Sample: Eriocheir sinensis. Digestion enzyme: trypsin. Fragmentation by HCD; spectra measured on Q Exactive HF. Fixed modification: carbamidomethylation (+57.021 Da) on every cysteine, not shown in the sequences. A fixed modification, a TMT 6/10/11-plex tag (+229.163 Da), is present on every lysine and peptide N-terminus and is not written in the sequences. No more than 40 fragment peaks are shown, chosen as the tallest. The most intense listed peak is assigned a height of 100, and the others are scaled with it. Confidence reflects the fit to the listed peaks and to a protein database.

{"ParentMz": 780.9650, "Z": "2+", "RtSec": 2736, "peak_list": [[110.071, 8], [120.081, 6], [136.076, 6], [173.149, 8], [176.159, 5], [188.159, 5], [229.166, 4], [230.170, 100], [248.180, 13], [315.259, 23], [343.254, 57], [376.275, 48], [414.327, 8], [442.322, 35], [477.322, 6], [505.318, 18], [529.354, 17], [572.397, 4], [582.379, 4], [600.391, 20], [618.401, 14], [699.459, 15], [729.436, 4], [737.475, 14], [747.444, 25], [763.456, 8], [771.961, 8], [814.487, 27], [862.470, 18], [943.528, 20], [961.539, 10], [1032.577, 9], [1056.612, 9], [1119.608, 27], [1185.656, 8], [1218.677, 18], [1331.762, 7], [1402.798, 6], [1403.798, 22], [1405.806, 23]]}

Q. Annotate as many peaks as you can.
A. 230.17 -> whole tag | 315.26 -> a1 | 343.25 -> b1 | 376.28 -> y1 | 414.33 -> a2 | 442.32 -> b2 | 505.32 -> y2 | 529.35 -> b3 | 572.40 -> a4 | 582.38 -> b4-H2O | 600.39 -> b4 | 618.40 -> y3 | 699.46 -> b5 | 729.44 -> y4-H2O | 747.44 -> y4 | 771.96 -> precursor-H2O²⁺ | 814.49 -> b6 | 862.47 -> y5 | 943.53 -> b7 | 961.54 -> y6 | 1032.58 -> y7 | 1056.61 -> b8 | 1119.61 -> y8 | 1185.66 -> b9 | 1218.68 -> y9

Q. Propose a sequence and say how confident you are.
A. LVSAVN[Deamidated]EIEK
Certainty: confident, 99%

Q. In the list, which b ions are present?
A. b1, b2, b3, b4, b5, b6, b7, b8 and b9.